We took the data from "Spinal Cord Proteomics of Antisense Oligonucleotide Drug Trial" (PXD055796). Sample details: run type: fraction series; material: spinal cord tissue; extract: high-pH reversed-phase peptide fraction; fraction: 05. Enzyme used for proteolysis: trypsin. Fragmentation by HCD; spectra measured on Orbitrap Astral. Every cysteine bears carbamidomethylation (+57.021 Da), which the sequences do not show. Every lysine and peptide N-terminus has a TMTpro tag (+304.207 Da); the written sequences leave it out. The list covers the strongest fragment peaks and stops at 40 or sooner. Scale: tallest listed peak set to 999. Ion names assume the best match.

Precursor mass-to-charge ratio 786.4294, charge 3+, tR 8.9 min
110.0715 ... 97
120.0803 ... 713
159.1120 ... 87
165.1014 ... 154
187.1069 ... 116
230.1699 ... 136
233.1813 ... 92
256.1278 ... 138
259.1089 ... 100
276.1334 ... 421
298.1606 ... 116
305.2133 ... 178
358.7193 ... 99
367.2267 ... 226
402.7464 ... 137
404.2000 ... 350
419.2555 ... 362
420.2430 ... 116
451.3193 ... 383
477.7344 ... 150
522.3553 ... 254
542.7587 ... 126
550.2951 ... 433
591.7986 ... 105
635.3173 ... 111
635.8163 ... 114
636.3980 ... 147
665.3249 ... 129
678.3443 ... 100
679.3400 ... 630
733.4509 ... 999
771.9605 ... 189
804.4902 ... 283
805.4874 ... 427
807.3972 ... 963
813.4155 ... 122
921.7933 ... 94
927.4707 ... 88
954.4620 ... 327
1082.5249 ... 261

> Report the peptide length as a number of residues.
It has 16 residues.

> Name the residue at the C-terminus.
Lysine (K)

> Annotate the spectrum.
451.32: y1; 522.36: y2; 636.40: y3; 733.45: y4; 367.23: y4++; 804.49: y5; 402.75: y5++; 419.26: b1; 550.30: b2; 679.34: b3; 807.40: b4; 954.46: b5; 1082.52: b6; 358.72: y4-NH3++; 159.11: int(VS-CO); 187.11: int(VS); 276.13: int(QF); 120.08: immonium F; 305.21: cleaved tag

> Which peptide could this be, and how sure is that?
NMEQFQVSVSVAPNAK (secure)

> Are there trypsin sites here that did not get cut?
Count: 0.

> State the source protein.
Inter-alpha-trypsin inhibitor heavy chain H4 (ITIH4, Q14624), residues 124 to 139.